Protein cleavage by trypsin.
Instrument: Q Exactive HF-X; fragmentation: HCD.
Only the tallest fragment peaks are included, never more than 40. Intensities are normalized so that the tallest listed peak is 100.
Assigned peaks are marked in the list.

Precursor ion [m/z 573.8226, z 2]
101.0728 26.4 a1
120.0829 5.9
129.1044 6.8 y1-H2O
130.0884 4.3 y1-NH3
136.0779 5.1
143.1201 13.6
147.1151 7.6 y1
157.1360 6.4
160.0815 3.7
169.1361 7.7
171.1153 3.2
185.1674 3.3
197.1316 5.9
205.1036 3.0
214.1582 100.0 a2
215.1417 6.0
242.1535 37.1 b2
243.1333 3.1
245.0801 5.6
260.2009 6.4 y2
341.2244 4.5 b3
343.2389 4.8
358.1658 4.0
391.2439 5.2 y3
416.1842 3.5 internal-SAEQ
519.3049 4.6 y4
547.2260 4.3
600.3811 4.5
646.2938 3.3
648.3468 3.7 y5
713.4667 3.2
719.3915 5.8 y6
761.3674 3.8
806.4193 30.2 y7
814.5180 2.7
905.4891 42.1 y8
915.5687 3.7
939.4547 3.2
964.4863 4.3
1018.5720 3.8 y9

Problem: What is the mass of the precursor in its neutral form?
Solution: Evaluating 2 × (m/z − 1.00728) gives 1145.631 Da.

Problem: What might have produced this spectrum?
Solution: [Carbamidomethyl]-ALVSAEQMLK
Estimated confidence: 85%
Competing matches: none of these (confidence 15%)

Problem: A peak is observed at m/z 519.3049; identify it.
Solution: m/z: 519.3049 | Ion: y4 | Description: the last 4 residues (QMLK), charge 1+

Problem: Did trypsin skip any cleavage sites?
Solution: No missed sites.